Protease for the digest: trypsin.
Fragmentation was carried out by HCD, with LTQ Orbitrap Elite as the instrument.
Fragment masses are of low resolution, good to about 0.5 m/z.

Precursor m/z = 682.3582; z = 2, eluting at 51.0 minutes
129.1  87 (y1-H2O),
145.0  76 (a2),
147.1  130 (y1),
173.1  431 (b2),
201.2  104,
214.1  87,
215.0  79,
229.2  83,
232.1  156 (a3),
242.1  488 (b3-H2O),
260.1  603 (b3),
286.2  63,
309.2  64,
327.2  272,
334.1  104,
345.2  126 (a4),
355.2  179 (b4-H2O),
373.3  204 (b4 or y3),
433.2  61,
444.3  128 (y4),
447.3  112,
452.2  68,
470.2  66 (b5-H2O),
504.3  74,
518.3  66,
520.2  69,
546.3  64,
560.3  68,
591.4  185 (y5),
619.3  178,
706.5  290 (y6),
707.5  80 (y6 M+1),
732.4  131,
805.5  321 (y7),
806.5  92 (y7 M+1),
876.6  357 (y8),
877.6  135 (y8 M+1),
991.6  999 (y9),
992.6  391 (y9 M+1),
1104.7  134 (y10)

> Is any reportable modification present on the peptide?
No, none.

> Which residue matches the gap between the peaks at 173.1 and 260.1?
Gap 87.0: serine (S), residue mass 87.0.

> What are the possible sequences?
DGSIDAVDFALLK (prob. 99%)

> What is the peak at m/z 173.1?
The annotation at m/z 173.1 is b2, which stands for the first 2 residues (DG), charge 1+.

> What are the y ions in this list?
y1, y4, y5, y6, y7, y8, y9 and y10.

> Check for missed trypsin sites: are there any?
None.

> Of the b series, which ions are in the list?
b2 and b3.